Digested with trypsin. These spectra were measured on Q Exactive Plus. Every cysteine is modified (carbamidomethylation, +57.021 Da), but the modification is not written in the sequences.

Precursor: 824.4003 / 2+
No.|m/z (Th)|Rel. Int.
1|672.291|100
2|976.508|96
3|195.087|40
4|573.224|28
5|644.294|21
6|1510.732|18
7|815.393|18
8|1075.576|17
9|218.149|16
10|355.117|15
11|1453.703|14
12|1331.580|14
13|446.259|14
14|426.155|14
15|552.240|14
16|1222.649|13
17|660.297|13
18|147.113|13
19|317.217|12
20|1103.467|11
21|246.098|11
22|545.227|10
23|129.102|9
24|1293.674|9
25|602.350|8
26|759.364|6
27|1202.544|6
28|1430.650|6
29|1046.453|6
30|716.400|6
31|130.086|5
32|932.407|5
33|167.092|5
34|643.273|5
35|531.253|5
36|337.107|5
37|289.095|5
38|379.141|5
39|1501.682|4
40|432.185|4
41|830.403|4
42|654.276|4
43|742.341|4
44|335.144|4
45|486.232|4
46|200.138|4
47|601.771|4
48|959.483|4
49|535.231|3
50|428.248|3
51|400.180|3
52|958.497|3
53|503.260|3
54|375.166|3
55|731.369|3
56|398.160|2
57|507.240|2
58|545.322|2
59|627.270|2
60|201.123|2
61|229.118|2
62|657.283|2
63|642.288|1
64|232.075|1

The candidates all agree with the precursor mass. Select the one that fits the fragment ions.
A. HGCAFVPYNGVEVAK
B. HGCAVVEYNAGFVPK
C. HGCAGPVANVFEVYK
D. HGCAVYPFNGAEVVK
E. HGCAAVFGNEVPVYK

A
Matched b and y ion counts: 27 for A, 9 for B, 9 for C, 16 for D and 9 for E.

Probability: 99%
Fragment ions: [(129.102, "y1-H2O+"), (130.086, "y1-NH3+"), (147.113, "y1+"), (167.092, "a2+"), (195.087, "b2+"), (200.138, "y2-H2O+"), (201.123, "y2-NH3+"), (218.149, "y2+"), (229.118, "internal VE"), (232.075, "internal CA"), (289.095, "internal GCA"), (317.217, "y3+"), (337.107, "b3-H2O+"), (355.117, "b3+"), (375.166, "internal PYN"), (379.141, "internal CAF"), (398.160, "a4+"), (400.180, "internal NGVE"), (426.155, "b4+"), (428.248, "y4-H2O+"), (432.185, "internal PYNG"), (446.259, "y4+"), (531.253, "internal PYNGV"), (545.227, "a5+"), (545.322, "y5+"), (552.240, "b10++"), (573.224, "b5+"), (601.771, "b11++"), (602.350, "y6+"), (644.294, "a6+"), (654.276, "b6-H2O+"), (657.283, "b12-H2O++"), (660.297, "internal PYNGVE"), (672.291, "b6+"), (716.400, "y7+"), (742.341, "b14-H2O++"), (815.393, "precursor-H2O++"), (932.407, "b8+"), (958.497, "y9-H2O+"), (959.483, "y9-NH3+"), (976.508, "y9+"), (1046.453, "b9+"), (1075.576, "y10+"), (1103.467, "b10+"), (1202.544, "b11+"), (1222.649, "y11+"), (1293.674, "y12+"), (1331.580, "b12+"), (1430.650, "b13+"), (1453.703, "y13+"), (1501.682, "b14+"), (1510.732, "y14+")]